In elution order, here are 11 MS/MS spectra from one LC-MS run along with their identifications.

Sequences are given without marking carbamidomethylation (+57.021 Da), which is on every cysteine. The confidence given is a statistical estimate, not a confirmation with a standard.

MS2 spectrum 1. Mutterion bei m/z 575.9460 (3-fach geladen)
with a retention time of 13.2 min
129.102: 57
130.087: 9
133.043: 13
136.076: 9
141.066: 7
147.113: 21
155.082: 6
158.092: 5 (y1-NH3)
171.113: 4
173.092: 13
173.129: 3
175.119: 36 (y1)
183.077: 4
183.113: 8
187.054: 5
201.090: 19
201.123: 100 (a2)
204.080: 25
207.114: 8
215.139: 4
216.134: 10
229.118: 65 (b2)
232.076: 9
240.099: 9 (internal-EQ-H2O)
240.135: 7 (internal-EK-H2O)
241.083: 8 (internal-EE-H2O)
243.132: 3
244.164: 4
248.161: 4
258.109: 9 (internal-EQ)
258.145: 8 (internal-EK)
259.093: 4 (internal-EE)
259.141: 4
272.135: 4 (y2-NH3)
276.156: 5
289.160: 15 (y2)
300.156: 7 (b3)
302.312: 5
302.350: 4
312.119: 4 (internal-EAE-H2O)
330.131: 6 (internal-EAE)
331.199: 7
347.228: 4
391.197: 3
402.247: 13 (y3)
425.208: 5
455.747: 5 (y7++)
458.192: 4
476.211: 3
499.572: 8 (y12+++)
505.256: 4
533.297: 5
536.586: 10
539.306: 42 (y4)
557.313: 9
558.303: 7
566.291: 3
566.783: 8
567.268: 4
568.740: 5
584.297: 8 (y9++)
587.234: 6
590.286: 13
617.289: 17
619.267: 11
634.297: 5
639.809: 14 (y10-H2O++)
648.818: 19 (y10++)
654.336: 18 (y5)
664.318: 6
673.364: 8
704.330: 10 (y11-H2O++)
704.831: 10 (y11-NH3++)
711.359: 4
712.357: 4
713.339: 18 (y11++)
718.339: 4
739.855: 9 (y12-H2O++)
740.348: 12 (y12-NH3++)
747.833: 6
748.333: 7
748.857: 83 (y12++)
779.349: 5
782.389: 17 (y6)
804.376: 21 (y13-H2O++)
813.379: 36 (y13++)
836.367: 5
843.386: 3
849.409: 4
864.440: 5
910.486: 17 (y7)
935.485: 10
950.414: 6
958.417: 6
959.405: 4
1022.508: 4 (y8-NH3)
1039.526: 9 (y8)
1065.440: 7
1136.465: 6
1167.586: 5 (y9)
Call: VEAEEQEKQDHLNR at M+1 - 99%
Mods: none | Source protein: Uncharacterized protein (QR46_1254, A0A132NYI6) | Neutral mass: 1724.816 Da (M+1 peak)

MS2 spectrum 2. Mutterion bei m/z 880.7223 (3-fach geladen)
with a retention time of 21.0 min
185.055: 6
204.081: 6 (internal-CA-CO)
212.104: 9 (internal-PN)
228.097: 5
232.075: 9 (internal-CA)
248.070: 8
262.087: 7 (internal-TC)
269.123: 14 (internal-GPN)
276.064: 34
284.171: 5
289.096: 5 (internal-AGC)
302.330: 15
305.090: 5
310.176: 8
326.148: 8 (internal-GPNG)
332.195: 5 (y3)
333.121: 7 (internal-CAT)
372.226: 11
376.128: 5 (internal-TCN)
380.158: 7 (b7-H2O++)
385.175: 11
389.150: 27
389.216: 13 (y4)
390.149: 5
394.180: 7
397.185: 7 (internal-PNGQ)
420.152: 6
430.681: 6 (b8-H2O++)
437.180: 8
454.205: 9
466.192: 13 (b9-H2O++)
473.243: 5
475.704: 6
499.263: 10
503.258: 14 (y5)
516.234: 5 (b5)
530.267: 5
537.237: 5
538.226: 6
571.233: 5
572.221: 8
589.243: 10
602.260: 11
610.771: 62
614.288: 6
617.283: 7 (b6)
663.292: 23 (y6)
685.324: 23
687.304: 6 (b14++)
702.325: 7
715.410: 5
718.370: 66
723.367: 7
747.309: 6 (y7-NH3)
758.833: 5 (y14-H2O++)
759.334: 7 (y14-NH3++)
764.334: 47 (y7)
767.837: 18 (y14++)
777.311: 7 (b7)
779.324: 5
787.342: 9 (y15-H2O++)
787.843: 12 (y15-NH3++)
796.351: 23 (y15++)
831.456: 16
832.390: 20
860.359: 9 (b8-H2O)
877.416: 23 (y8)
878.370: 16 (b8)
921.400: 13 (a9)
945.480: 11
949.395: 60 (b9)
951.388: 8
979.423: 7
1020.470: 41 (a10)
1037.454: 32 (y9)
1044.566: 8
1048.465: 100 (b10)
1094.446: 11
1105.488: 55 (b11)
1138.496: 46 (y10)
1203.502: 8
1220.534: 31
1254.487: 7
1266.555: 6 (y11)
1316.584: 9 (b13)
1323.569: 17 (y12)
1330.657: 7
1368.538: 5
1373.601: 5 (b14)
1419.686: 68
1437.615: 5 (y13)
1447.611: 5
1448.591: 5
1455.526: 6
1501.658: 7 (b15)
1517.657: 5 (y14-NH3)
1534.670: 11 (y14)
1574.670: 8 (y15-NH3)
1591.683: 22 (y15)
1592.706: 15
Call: RAGCATCTAVGPNGQTCLTCNGGQK at M+1 - 99%
Mods: only the fixed ones | Neutral mass: 2639.145 Da (M+1 peak)

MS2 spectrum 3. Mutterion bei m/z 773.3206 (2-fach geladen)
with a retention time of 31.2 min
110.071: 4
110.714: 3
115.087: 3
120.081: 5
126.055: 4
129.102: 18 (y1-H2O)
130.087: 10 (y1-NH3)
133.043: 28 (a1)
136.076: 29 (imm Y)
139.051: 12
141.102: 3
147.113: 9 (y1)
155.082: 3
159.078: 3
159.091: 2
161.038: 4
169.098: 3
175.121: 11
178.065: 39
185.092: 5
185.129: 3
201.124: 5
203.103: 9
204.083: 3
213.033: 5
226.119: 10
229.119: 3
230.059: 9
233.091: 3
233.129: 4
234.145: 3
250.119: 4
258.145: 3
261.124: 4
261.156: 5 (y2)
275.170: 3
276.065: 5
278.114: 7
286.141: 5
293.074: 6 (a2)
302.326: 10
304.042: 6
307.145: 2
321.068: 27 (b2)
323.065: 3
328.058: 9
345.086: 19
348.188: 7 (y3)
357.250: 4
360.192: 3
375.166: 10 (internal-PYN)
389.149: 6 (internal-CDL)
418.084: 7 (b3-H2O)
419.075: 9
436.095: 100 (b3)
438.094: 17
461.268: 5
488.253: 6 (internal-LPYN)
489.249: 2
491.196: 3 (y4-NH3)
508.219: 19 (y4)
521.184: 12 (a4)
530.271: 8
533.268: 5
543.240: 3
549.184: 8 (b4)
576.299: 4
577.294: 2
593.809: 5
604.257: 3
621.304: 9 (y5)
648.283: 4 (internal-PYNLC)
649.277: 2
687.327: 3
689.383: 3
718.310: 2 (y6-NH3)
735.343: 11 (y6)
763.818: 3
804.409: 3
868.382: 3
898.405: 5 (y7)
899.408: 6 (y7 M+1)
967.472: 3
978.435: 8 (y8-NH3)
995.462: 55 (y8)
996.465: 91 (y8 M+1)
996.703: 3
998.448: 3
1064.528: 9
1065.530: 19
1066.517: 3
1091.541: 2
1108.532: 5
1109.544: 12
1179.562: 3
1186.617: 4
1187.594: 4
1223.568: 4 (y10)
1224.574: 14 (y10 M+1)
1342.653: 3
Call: CCDLPYNLCSNK at M+2 - 99%
Mods: only the fixed ones | Source protein: Protein 21.1 (QR46_0672, A0A132NZ59) | Neutral mass: 1544.627 Da (M+2 peak)

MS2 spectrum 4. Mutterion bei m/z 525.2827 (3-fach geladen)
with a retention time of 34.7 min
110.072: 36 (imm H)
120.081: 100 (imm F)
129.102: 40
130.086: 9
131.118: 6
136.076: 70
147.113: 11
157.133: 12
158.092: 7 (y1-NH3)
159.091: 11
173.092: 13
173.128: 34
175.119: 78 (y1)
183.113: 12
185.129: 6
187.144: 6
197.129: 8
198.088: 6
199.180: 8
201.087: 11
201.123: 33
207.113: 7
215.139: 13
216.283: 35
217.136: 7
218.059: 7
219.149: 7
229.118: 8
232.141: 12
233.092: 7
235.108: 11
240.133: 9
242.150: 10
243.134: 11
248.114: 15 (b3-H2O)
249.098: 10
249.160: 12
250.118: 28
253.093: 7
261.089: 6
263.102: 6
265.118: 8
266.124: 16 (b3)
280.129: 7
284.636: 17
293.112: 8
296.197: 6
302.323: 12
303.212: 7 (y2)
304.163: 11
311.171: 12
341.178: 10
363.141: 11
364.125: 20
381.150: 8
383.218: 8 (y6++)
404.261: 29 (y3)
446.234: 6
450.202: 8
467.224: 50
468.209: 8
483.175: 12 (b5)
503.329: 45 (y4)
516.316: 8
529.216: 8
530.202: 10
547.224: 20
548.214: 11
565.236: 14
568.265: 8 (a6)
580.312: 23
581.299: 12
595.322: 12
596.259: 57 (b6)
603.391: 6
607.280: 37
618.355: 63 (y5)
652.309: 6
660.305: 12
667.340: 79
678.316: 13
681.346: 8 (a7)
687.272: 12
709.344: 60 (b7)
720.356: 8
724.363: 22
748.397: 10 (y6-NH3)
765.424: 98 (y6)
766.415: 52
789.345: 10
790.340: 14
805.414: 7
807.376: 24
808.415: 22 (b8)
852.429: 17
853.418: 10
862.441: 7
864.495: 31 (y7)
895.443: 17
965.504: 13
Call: GAHGCLLVFDVTKR at M+1 - 99%
Mods: only the fixed ones | Source protein: Rab11/ Small GTPase (QR46_4767, A0A132NMH9) | Neutral mass: 1572.826 Da (M+1 peak)

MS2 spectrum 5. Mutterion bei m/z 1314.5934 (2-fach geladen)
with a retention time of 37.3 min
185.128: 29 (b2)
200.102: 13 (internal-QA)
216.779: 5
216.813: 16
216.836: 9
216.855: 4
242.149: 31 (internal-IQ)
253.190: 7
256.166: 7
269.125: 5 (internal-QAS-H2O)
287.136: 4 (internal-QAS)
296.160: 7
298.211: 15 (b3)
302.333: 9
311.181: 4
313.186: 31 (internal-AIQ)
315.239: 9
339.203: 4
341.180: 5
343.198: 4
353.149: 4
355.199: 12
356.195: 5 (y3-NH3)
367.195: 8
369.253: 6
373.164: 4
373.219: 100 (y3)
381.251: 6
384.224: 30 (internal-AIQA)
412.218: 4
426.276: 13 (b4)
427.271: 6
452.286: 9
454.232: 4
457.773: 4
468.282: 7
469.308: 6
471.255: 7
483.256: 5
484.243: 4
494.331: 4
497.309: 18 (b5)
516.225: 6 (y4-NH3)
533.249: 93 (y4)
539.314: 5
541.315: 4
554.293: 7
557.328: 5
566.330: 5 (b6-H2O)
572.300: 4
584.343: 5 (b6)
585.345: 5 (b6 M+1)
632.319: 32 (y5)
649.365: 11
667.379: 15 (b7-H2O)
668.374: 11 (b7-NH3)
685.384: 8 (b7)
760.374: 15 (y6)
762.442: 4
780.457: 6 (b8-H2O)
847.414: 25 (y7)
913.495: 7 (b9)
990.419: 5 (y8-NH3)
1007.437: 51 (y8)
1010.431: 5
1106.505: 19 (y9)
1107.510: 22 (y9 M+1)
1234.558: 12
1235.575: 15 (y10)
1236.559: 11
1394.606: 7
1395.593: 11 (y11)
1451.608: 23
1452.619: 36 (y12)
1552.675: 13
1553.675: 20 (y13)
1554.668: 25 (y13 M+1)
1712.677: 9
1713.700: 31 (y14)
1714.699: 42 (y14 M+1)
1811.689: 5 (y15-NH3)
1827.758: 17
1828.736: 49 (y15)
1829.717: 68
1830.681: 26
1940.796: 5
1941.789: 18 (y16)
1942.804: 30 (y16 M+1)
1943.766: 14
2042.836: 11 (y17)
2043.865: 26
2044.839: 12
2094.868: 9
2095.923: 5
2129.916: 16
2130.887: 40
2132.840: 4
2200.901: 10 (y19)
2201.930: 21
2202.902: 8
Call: LAIQASTLDCTGCQ[Deamidated]VCSQVCPTR at M+2 - 85%
Mods: deamidation on Q14 | Source protein: Pyruvate dehydrogenase (Ferredoxin/flavodoxin-dependent) (QR46_1014, A0A132NY12) | Neutral mass: 2627.172 Da (M+2 peak)

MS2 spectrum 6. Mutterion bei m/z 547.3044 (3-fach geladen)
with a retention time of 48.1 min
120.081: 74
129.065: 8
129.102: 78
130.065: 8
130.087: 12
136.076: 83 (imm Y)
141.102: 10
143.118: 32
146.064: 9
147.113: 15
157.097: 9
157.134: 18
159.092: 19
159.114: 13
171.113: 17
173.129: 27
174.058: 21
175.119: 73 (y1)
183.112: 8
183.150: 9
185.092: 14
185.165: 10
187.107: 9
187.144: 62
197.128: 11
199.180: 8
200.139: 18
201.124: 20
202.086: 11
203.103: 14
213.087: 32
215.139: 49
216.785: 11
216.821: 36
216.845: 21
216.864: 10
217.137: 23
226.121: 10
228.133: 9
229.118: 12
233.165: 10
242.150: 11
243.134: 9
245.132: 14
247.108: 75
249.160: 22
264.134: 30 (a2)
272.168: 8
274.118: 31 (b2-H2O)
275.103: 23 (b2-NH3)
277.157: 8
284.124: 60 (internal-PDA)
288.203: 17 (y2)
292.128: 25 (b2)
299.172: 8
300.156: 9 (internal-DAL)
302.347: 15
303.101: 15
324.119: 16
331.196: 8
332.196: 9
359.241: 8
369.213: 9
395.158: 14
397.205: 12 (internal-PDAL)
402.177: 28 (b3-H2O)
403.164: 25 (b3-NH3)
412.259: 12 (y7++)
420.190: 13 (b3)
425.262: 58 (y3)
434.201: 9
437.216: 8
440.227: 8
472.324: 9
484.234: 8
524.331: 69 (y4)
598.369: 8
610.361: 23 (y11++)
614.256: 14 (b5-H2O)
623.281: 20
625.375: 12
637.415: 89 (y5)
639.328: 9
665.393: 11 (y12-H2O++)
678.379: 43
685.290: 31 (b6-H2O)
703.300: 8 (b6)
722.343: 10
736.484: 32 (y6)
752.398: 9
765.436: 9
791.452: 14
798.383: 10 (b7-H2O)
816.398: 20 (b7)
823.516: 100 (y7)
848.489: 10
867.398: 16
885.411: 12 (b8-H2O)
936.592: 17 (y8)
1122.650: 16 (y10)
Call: QYQPDALSVLVHLR at M+1 - 99%
Mods: none | Source protein: Uncharacterized protein (QR46_0336, A0A132NZW3) | Neutral mass: 1638.891 Da (M+1 peak)

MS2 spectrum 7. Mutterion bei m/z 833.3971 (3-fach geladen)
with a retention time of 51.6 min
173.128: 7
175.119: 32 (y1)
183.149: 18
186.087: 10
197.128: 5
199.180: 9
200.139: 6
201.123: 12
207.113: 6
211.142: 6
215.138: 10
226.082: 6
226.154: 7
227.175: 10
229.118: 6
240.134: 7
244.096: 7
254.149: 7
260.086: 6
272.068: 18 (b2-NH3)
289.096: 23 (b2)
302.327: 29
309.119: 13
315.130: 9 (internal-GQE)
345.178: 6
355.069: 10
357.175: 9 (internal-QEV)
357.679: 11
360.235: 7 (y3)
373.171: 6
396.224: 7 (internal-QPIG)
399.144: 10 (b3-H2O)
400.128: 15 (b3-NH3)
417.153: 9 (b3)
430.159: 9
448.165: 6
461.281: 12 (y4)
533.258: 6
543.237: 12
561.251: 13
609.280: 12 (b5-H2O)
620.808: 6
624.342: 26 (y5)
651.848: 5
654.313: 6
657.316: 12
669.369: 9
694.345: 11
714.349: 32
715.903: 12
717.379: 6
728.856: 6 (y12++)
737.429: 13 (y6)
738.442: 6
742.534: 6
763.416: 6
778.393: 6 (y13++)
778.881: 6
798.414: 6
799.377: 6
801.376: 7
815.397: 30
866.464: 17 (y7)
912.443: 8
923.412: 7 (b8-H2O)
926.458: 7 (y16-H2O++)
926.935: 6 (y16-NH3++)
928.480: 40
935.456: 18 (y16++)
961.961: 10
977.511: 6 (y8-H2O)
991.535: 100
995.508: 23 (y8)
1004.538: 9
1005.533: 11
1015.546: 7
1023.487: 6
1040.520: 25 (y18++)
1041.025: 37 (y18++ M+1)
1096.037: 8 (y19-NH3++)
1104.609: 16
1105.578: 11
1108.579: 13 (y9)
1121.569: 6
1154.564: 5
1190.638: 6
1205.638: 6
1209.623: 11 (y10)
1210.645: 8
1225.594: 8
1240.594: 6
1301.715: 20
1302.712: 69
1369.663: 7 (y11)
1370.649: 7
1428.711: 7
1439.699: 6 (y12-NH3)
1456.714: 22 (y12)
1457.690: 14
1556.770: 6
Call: QCQPIGQEVSCTLEELYTGKR at M+2 - 98%
Mods: only the fixed ones | Neutral mass: 2497.169 Da (M+2 peak)

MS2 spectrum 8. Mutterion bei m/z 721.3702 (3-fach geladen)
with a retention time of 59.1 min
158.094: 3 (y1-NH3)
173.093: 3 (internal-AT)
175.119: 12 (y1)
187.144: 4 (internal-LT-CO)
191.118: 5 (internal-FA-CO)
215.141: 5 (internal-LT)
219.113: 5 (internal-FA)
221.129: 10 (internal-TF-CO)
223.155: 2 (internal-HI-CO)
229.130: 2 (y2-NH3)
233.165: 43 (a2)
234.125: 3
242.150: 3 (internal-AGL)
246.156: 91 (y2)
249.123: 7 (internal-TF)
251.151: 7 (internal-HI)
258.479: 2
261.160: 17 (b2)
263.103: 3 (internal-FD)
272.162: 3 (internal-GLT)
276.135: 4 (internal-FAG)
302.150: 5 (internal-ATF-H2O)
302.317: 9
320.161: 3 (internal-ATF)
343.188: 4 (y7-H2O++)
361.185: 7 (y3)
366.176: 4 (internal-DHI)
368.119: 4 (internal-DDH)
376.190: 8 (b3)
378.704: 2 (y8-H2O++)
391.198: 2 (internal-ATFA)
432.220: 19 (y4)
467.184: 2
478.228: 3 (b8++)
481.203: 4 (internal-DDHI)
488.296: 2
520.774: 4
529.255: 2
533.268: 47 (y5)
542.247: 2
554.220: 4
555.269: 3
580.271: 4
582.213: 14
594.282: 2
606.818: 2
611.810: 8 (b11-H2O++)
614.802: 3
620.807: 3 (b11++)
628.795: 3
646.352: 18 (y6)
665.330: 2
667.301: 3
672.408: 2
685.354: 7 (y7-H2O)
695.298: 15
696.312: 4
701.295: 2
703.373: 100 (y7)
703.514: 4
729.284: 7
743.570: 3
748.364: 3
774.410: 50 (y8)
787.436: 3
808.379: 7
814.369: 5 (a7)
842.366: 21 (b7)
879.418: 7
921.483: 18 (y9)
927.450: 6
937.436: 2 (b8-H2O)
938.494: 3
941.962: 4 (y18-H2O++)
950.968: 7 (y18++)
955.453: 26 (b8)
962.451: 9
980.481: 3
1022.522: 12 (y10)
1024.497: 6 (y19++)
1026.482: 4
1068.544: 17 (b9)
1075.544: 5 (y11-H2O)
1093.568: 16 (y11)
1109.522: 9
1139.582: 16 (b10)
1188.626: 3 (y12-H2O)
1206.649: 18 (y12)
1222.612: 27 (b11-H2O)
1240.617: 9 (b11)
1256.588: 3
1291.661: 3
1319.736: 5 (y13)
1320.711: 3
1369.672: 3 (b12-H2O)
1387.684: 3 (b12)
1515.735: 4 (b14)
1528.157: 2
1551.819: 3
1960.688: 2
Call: IFDVDDHIIATFAGLTADAR at M+1 - 99%
Mods: none | Source protein: Proteasome subunit alpha type (QR46_2502, A0A132NTU2) | Neutral mass: 2161.089 Da (M+1 peak)

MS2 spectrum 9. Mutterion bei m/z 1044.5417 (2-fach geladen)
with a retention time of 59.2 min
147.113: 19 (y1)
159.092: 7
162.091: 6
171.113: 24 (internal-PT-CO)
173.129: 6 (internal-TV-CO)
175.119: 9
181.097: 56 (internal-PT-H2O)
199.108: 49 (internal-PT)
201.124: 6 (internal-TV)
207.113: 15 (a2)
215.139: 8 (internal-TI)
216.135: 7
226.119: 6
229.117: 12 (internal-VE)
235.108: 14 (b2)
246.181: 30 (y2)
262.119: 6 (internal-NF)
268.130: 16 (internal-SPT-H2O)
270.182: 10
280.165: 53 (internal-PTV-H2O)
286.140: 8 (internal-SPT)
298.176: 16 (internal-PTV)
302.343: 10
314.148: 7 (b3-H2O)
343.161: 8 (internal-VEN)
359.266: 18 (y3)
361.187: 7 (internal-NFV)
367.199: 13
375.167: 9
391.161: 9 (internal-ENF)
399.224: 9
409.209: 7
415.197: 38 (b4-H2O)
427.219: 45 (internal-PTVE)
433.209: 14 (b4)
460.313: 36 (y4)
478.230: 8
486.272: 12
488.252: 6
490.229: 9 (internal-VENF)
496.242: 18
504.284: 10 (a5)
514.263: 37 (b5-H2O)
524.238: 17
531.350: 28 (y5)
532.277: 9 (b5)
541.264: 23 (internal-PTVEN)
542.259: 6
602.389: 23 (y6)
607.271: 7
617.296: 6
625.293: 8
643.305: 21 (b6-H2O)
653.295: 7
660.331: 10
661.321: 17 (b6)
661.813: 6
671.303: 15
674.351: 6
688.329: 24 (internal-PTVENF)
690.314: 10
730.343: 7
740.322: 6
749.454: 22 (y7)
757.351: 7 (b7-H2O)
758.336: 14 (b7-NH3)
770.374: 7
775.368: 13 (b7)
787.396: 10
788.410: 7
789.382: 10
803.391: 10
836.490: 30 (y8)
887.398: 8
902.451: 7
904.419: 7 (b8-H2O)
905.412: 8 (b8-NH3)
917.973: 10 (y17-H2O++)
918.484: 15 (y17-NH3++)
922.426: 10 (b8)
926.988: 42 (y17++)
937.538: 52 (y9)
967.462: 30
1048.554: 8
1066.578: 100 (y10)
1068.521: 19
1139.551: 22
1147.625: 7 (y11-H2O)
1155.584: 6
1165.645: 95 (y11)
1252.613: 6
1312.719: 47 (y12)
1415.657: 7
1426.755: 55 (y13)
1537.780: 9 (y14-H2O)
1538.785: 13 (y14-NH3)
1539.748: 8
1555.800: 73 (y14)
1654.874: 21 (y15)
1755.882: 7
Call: FSPTVENFVETSFAATIVK at M+1 - 99%
Mods: none | Source protein: Aminoacyl-histidine dipeptidase (QR46_3113, A0A132NS03) | Neutral mass: 2087.069 Da (M+1 peak)

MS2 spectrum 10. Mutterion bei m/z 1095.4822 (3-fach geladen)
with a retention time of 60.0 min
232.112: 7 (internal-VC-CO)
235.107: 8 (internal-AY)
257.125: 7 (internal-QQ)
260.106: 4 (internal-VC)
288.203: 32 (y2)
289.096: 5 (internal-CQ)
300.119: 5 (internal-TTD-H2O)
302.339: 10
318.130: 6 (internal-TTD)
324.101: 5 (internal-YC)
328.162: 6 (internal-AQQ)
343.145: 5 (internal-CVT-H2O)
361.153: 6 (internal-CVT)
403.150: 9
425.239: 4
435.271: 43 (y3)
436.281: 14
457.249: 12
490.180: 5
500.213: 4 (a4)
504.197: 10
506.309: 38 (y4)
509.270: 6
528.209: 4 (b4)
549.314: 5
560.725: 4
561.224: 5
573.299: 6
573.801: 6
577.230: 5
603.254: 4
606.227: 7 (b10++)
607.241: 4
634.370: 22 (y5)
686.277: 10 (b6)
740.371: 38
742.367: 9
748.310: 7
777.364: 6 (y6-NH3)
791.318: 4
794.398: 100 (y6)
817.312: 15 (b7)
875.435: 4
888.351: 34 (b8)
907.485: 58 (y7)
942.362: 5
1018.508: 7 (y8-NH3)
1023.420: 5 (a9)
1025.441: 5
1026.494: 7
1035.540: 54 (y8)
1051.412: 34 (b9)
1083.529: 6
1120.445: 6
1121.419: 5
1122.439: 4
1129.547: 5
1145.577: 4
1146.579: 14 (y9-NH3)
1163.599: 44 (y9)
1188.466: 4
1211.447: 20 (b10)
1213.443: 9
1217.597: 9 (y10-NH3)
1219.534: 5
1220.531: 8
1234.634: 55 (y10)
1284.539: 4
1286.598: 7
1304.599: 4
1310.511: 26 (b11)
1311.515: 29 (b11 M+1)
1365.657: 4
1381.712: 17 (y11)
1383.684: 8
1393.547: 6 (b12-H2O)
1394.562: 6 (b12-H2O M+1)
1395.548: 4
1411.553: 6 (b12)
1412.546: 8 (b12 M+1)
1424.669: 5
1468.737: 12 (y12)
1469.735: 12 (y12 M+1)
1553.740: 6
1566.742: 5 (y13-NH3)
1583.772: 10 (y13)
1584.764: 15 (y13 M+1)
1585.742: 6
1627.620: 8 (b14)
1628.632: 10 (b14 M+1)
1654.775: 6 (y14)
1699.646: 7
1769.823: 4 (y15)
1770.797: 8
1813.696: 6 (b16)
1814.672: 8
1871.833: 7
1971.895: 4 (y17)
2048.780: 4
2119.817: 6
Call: MVCHGTMAYCVTTDADSFAQQICQAFIR at M+3 - 99%
Mods: only the fixed ones | Neutral mass: 3283.425 Da (M+3 peak)

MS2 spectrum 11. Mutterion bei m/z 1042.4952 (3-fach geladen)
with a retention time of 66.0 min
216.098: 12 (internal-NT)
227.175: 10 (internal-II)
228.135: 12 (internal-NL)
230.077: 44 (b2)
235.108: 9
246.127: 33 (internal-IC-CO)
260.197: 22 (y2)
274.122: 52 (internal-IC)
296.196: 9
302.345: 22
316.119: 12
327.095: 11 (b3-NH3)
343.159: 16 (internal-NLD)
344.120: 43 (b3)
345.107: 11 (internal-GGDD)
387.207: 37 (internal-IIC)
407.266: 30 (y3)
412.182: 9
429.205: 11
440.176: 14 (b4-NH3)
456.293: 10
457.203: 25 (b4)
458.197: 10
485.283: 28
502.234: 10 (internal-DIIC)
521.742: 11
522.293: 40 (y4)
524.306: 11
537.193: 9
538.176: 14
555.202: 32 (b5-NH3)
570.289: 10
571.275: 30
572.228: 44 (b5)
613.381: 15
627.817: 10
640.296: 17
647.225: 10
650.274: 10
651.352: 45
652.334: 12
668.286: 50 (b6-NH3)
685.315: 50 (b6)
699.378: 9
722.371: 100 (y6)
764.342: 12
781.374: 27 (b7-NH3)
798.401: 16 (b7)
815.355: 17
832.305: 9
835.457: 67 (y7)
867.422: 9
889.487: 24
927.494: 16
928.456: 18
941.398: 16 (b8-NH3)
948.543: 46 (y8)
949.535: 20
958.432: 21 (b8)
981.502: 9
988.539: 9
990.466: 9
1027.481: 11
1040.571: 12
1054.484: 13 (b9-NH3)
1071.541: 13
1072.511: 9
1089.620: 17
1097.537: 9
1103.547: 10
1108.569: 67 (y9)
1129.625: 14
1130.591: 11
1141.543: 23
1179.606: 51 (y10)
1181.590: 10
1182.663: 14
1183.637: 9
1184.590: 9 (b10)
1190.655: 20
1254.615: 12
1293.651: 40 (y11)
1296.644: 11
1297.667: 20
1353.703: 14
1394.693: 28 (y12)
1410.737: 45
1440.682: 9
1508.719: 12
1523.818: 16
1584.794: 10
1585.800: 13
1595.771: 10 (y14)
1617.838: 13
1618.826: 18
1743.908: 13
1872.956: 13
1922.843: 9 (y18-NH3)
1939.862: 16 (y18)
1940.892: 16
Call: DNNLDIICIIGGDDSNTNACLLAEDFLK at M+2 - 98%
Mods: only the fixed ones | Neutral mass: 3124.464 Da (M+2 peak)

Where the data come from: The sample was taken from Giardia duodenalis assemblage B. The sample: strain: WBC6; material: trophozoites; genotype: wild type (untransfected); medium: modified TYI-S-33. Digestion was done with trypsin. For these measurements the instrument was Q Exactive HF and fragmentation was done by HCD.